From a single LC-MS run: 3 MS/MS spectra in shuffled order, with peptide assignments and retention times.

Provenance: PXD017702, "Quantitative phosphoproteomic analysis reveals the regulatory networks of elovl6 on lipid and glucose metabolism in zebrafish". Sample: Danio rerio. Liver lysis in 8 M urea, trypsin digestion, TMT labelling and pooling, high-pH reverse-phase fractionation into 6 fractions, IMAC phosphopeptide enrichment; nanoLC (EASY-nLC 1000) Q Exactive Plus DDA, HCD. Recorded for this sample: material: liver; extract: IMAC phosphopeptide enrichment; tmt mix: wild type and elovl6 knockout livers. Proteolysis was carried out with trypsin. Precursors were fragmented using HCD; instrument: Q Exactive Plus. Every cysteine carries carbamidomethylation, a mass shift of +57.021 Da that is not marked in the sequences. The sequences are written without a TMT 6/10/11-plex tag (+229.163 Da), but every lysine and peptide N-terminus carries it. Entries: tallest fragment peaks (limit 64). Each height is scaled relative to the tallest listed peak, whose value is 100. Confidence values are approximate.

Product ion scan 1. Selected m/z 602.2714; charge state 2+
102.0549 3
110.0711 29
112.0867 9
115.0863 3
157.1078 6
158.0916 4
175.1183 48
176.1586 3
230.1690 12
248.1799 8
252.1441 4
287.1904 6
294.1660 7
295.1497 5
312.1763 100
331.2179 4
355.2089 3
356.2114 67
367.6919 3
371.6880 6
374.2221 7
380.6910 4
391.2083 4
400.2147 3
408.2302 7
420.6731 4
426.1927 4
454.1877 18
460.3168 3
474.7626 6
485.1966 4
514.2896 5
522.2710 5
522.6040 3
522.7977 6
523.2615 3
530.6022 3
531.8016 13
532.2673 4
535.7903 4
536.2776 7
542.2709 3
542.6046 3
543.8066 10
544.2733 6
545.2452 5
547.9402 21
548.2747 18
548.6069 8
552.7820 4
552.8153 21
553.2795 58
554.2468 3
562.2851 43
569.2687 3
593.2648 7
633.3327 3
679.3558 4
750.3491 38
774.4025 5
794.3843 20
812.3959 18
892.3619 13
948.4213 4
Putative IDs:
1. GS(ph)PPEDHR	confident
Interpreted peaks:
175.1183  y1
312.1763  y2
750.3491  y6
287.1904  b1
454.1877  b2
892.3619  b6
157.1078  y1-H2O
158.0916  y1-NH3
294.1660  y2-H2O
295.1497  y2-NH3
356.2114  b2-H3PO4
679.3558  b5-H3PO4
794.3843  b6-H3PO4
426.1927  a2
553.2795  precursor-H3PO4++
593.2648  precursor-H2O++
102.0549  imm E
110.0711  imm H
112.0867  imm R-NH3
230.1690  cleaved tag
RT (min): 9.9

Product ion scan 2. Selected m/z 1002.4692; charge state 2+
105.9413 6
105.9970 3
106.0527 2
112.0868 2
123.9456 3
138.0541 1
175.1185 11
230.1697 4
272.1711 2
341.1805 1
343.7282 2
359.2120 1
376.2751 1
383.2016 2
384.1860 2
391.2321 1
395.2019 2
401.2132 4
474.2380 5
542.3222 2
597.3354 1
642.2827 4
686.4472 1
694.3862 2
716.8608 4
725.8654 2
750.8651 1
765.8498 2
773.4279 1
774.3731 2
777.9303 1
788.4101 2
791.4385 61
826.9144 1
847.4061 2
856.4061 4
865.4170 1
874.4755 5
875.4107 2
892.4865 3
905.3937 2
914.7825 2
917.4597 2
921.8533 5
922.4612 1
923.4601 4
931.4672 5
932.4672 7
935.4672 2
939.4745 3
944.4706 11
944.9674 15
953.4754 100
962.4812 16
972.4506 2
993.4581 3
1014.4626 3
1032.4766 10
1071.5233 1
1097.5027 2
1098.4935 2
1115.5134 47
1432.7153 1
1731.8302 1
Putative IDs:
1. EDTGREDT(ph)PPPVPER	confident
Interpreted peaks:
175.1185  y1
401.2132  y3
597.3354  y5
694.3862  y6
791.4385  y7
972.4506  y8
765.8498  y13++
359.2120  b1
474.2380  b2
788.4101  b5
1032.4766  b7
383.2016  y3-H2O
384.1860  y3-NH3
773.4279  y7-H2O
874.4755  y8-H3PO4
1432.7153  y13-H3PO4
716.8608  y13-H3PO4++
774.3731  y14-H3PO4++
1014.4626  b7-H2O
1115.5134  b8-H3PO4
1731.8302  b14-H3PO4
953.4754  precursor-H3PO4++
993.4581  precursor-H2O++
391.2321  int(PPPV)
112.0868  imm R-NH3
230.1697  cleaved tag
RT (min): 19.5

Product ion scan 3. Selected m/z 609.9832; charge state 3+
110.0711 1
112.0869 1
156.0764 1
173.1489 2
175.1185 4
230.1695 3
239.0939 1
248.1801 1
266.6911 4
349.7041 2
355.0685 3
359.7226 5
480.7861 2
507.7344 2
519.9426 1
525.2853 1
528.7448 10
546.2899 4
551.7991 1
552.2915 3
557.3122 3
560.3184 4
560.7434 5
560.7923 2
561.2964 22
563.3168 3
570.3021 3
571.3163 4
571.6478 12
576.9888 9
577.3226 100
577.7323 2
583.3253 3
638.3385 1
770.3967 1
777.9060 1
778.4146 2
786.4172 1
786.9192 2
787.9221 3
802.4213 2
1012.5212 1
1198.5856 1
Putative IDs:
1. S(ph)RGEEIEGEKR	confident
Interpreted peaks:
175.1185  y1
266.6911  y2++
359.7226  y4++
480.7861  y6++
638.3385  y9++
770.3967  b5-H3PO4
1012.5212  b7-H3PO4
1198.5856  b9-H3PO4
577.3226  precursor-H3PO4+++
112.0869  imm R-NH3
230.1695  cleaved tag
RT (min): 16.0